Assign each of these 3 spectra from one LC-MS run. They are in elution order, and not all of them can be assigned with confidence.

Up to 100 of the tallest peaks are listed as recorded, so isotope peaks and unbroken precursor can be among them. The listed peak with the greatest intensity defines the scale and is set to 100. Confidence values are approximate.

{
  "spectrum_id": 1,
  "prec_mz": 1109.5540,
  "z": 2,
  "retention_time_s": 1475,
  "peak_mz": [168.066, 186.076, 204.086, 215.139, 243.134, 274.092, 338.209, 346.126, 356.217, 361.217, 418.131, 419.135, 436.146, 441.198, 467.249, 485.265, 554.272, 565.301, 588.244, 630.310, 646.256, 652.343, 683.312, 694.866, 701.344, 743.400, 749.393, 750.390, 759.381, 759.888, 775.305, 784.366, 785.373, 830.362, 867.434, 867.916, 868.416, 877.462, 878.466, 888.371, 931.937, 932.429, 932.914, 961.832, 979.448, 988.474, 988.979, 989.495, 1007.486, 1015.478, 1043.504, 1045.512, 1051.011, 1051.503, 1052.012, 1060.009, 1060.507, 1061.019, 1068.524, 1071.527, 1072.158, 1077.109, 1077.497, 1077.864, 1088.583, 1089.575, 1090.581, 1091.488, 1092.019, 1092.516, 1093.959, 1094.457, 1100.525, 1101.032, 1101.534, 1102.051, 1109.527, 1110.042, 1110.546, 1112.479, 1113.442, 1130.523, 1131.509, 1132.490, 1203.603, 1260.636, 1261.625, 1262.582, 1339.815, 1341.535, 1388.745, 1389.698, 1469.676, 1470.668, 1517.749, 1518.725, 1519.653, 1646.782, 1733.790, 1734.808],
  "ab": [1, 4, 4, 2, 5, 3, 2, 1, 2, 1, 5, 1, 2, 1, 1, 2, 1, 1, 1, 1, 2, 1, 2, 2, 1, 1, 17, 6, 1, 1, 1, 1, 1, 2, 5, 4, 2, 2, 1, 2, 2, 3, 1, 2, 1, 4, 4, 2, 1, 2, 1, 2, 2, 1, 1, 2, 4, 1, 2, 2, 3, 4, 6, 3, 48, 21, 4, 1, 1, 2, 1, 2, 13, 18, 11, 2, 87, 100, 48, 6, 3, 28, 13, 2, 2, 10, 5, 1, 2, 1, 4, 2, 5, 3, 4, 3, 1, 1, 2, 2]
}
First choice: EILESEEKGDPNKPSGFRSV 99%
Precursor error: +0.9 ppm
Measured neutral mass: 2217.093 Da
Peak annotations:
  215.139 a2+
  243.134 b2+
  338.209 b3-H2O+
  346.126 ESE internal
  356.217 b3+
  361.217 y3+
  467.249 b4-H2O+
  485.265 b4+
  554.272 b5-H2O+
  565.301 y5+
  652.343 y6+
  683.312 b6-H2O+
  694.866 y13++
  701.344 b6+
  749.393 y7+
  750.390 y7+ M+1
  759.381 y14++
  759.888 y14++ M+1
  830.362 b7+
  867.434 y16++
  931.937 y17++
  988.474 y18++
  988.979 y18++ M+1
  1007.486 b18++
  1015.478 b9+
  1051.011 b19++
  1088.583 y10+
  1100.525 precursor-H2O++
  1101.032 precursor-H2O++ M+1
  1101.534 precursor-H2O++ M+2
  1130.523 b10+
  1203.603 y11+
  1260.636 y12+
  1388.745 y13+
  1517.749 y14+
  1646.782 y15+

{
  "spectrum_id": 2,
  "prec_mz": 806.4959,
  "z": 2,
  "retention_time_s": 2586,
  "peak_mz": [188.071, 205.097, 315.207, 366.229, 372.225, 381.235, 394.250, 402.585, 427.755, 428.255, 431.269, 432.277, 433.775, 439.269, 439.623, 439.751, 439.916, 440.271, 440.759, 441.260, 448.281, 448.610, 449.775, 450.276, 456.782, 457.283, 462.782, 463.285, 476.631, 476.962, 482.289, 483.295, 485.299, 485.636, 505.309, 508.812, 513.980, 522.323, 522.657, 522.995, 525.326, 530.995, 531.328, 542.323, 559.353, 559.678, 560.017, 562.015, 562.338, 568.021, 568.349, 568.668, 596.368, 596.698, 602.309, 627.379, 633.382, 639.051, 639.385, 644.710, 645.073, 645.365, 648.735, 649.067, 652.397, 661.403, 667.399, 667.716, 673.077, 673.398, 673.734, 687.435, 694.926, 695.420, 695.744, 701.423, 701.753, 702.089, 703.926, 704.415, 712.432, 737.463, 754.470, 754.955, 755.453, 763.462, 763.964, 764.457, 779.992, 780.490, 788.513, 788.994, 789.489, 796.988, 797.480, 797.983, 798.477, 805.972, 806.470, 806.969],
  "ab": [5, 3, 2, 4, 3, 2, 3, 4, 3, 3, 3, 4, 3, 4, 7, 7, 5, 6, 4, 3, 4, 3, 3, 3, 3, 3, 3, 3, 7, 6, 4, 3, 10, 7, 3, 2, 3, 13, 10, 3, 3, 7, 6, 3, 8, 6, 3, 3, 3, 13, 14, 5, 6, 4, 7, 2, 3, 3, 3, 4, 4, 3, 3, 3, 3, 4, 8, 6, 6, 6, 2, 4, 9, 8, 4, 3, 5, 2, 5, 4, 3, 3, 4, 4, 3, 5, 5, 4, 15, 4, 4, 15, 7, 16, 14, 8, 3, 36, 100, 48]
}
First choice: unidentified
Measured neutral mass: 1610.977 Da

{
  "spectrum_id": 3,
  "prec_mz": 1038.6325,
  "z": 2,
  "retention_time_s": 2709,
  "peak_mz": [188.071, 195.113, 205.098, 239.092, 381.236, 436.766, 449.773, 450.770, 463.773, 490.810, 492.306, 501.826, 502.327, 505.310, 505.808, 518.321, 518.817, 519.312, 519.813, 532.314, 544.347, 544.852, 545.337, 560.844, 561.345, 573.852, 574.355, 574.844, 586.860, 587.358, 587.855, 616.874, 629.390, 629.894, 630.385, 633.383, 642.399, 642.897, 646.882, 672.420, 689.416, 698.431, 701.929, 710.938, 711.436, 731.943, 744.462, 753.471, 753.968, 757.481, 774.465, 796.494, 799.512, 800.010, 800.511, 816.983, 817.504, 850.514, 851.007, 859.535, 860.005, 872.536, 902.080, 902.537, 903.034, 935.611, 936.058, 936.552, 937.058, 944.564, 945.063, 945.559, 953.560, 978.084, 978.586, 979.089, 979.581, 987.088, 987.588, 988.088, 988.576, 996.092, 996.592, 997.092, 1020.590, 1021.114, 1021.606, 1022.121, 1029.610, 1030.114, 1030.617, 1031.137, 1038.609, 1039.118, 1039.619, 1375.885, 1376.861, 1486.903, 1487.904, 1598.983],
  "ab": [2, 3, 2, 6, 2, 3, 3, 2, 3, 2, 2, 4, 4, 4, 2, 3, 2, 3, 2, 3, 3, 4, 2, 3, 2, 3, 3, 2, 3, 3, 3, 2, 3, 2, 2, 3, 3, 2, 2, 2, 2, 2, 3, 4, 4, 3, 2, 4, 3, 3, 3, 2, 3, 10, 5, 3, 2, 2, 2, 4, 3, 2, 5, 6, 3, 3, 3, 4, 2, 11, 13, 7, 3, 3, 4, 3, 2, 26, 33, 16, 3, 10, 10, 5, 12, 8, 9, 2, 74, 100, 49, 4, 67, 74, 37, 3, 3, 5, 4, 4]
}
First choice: unassigned
Measured neutral mass: 2075.250 Da

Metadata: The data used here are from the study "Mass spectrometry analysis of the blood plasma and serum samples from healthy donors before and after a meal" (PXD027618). The sample comes from Homo sapiens. Peptides analyzed as is, no protease digest. What were the spectra measured on? Q Exactive HF.